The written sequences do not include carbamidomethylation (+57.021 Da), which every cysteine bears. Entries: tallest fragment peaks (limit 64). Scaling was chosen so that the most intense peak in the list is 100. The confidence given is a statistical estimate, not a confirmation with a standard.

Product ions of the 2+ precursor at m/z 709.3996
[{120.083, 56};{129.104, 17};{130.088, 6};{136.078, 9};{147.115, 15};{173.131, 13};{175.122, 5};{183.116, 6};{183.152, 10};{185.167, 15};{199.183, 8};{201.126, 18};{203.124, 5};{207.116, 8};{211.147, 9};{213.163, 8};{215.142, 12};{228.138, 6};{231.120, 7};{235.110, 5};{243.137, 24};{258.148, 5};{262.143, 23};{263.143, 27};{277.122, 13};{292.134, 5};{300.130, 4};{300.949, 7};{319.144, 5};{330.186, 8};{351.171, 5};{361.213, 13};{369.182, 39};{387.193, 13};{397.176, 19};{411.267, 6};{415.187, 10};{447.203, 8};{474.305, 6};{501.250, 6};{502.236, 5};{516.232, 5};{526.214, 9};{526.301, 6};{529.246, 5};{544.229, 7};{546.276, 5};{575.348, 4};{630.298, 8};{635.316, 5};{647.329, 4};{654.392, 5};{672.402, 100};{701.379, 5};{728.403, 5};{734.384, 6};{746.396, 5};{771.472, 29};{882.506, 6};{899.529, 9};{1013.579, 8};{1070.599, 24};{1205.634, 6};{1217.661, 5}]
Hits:
- LSFGNQVPTLVDK [0.99]
Modifications: none
Calculated mass: 1416.7613 Da
Bond coverage: 10 of 12
Organism: Carnobacterium maltaromaticum
Fragment ions: 672.402 y6+, 120.083 immonium F, 771.472 y7+, 1070.599 y10+, 262.143 y2+, 201.126 b2+, 129.104 y1-H2O+, 185.167 int. LV-CO, 147.115 y1+, 361.213 y3+, 173.131 a2+, 215.142 int. TL, 899.529 y8+, 447.203 int. FGNQ, 630.298 b6-NH3+, 213.163 int. LV, 207.116 int. SF-CO, 1013.579 y9+, 330.186 b3-H2O+, 411.267 int. VPTL, 882.506 y8-NH3+, 501.250 b5-H2O+, 130.088 y1-NH3+, 183.116 b2-H2O+, 228.138 int. QV, 1217.661 y11+, 319.144 int. FGN, 502.236 b5-NH3+, 746.396 b7+, 235.110 int. SF, 292.134 int. SFG, 654.392 y6-H2O+, 575.348 y5+, 647.329 b6+

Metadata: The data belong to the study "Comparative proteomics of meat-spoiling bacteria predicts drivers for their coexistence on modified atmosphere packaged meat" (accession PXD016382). Conditions of this sample: material: bacterial cells; medium: meat simulation medium; time: exponential growth phase. The protease used was trypsin. Tandem mass spectra were obtained on Q Exactive HF-X by means of HCD fragmentation.